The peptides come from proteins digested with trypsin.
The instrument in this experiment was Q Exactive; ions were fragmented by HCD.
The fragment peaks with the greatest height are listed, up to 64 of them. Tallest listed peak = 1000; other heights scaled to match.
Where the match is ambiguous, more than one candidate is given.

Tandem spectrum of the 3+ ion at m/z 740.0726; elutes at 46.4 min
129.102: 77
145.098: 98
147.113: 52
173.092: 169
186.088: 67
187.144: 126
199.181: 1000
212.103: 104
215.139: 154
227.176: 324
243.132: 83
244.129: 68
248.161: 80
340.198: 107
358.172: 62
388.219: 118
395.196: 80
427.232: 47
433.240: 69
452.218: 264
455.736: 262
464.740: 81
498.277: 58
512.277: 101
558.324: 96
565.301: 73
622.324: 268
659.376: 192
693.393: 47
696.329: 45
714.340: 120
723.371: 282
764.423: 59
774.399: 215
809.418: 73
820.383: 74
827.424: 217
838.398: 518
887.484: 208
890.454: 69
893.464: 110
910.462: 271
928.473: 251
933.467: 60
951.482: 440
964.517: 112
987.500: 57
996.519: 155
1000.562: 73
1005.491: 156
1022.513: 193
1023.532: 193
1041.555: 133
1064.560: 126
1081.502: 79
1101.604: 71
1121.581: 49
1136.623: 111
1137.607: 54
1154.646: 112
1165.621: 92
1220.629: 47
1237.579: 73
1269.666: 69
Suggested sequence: IIPNKSEGTLTIIDTGIGM[Oxidation]TK
Conf.: very strong, 99%
Next best: n/a
Mods: oxidation on M19 | Precursor error: +1.5 ppm | Explained intensity: 62% | Bond coverage: 12 of 20 | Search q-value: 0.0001 | Neutral mass: 2217.196 Da | Stretches of unproven order: P3-L10
Identified fragments:
* 147.113 = y1
* 248.161 = y2
* 395.196 = y3
* 452.218 = y4
* 565.301 = y5
* 622.324 = y6
* 723.371 = y7
* 838.398 = y8
* 951.482 = y9
* 1064.560 = y10
* 1165.621 = y11
* 996.519 = y19 2+
* 227.176 = b2
* 1154.646 = b11
* 129.102 = y1-H2O
* 388.219 = y4-CH4SO
* 558.324 = y6-CH4SO
* 659.376 = y7-CH4SO
* 820.383 = y8-H2O
* 887.484 = y9-CH4SO
* 933.467 = y9-H2O
* 1000.562 = y10-CH4SO
* 774.399 = y15-H2O 2+
* 964.517 = y19-CH4SO 2+
* 1136.623 = b11-H2O
* 1137.607 = b11-NH3
* 199.181 = a2
* 187.144 = internal TL-CO
* 212.103 = internal PN
* 215.139 = internal TL
* 340.198 = internal PNK
* 427.232 = internal PNKS
Probable second peptide in the scan: TAANVEEAFINTAK, charge 2, m/z 739.88; its peaks: b2 173.092, b3 244.129, b4 358.172, y4 433.240, y6 693.393, y9 1022.513, y10 1121.581